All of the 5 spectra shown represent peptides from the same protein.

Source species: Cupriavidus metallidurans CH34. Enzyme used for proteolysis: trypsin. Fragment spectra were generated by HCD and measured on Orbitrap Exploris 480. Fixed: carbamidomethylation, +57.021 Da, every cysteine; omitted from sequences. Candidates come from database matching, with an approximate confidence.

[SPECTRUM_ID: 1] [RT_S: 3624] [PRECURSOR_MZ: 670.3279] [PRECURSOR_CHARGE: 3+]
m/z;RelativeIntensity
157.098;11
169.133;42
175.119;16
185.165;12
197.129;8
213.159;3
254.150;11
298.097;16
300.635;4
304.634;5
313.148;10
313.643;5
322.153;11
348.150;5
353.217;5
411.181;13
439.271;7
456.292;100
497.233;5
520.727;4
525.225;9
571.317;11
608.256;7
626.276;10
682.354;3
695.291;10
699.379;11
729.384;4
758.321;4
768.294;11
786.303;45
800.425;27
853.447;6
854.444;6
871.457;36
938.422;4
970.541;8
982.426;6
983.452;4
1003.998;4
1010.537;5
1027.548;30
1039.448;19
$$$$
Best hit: CHLNTCPVGVATQDPALR
ID confidence: 99%
Fragment assignments: {"int VG": 157.098, "int PV-CO": 169.133, "y1": 175.119, "int PV": 197.129, "int PVG": 254.150, "b2": 298.097, "b5-H2O++": 304.634, "b5++": 313.643, "int PVGV": 353.217, "b3": 411.181, "y4-NH3": 439.271, "y4": 456.292, "a4": 497.233, "b4": 525.225, "y5": 571.317, "b5-H2O": 608.256, "b5": 626.276, "y6-NH3": 682.354, "y6": 699.379, "b6-H2O": 768.294, "b6": 786.303, "y7": 800.425, "y8-H2O": 853.447, "y8-NH3": 854.444, "y8": 871.457, "y9": 970.541, "b8": 982.426, "y10-NH3": 1010.537, "y10": 1027.548, "b9": 1039.448}

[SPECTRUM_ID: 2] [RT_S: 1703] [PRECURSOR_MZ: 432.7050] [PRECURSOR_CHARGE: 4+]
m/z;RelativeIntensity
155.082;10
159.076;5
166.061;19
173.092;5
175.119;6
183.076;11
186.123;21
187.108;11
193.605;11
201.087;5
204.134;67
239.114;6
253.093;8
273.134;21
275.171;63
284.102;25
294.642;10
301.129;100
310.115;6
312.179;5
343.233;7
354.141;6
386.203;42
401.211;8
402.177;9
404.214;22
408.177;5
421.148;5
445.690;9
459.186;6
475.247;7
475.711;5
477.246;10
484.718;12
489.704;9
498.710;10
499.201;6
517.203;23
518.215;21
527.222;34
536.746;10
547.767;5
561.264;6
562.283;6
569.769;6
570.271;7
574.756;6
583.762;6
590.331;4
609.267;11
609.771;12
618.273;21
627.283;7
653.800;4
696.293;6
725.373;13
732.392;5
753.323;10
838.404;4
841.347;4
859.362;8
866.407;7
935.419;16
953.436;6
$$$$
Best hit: YHTDVQDHGLSAEAGK
ID confidence: 99%
Fragment assignments: {"int SA": 159.076, "int AE-CO": 173.092, "int AE-H2O": 183.076, "y2-H2O": 186.123, "y2-NH3": 187.108, "y4-H2O++": 193.605, "int AE": 201.087, "y2": 204.134, "int HT": 239.114, "int DH": 253.093, "a2": 273.134, "y3": 275.171, "b2": 301.129, "int DHG": 310.115, "int HTD": 354.141, "y4-H2O": 386.203, "b3": 402.177, "y4": 404.214, "y5": 475.247, "b8-H2O++": 489.704, "b8++": 498.710, "b4": 517.203, "b9-H2O++": 518.215, "b9++": 527.222, "y11-H2O++": 547.767, "y6": 562.283, "b10-H2O++": 574.756, "b10++": 583.762, "b11-H2O++": 618.273, "b11++": 627.283, "b12-H2O++": 653.800, "y8": 732.392, "b7-H2O": 841.347, "b7": 859.362}

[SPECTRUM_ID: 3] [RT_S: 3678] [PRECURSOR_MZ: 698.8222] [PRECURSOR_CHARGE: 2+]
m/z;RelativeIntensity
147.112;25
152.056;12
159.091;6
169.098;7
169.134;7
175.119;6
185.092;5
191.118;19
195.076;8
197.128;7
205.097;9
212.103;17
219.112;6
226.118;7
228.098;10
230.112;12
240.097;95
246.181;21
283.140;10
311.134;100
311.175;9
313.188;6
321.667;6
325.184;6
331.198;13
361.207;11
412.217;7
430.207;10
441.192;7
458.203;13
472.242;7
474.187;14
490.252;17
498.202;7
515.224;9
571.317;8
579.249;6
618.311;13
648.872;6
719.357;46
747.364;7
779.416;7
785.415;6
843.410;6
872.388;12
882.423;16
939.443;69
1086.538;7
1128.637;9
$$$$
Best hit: [-17.0265]-QQAFGYTQEDVK
ID confidence: 99%
Fragment assignments: {"y1": 147.112, "int AF-CO": 191.118, "int FG": 205.097, "a2": 212.103, "int AF": 219.112, "int TQ": 230.112, "b2": 240.097, "y2": 246.181, "a3": 283.140, "b3": 311.134, "y3": 361.207, "a4": 430.207, "b4": 458.203, "y4-H2O": 472.242, "y4": 490.252, "b5-NH3": 498.202, "b5": 515.224, "y5": 618.311, "y6": 719.357, "y7": 882.423, "y8": 939.443}

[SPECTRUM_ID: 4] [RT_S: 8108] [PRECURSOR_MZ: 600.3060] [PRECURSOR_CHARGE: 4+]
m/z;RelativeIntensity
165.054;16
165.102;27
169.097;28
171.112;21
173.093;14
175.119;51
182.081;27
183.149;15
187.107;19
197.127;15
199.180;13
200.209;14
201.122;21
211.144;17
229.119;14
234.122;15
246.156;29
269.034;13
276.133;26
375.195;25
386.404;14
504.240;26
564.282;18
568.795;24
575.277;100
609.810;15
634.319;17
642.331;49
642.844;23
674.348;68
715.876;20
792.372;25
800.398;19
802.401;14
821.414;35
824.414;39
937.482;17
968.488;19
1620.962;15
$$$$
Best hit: FQGKPEHVVNFFFFVAEEAR
ID confidence: 99%
Fragment assignments: {"int VA": 171.112, "y1": 175.119, "y2": 246.156, "b2": 276.133, "y3": 375.195, "y4": 504.240, "b10++": 568.795, "y5": 575.277, "b11++": 642.331, "y6": 674.348, "b12++": 715.876, "y7": 821.414, "b7": 824.414, "y8": 968.488}

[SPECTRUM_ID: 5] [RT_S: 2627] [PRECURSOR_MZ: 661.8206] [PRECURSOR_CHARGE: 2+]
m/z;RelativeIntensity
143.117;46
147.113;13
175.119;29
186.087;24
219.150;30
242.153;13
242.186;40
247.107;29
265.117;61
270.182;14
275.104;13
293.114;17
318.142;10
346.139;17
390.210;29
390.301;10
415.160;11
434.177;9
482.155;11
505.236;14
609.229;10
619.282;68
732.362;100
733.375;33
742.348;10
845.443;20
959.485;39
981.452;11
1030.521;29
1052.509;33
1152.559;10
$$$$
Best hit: EYANIINDQSR
ID confidence: 99%
Fragment assignments: {"y1": 175.119, "int AN": 186.087, "a2": 265.117, "b2-H2O": 275.104, "b2": 293.114, "b3-H2O": 346.139, "y3": 390.210, "y4": 505.236, "y5": 619.282, "y6": 732.362, "y7": 845.443, "y8": 959.485, "y9": 1030.521}

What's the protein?
Glutamate synthase [NADPH] large chain (gltB, Q1LI91).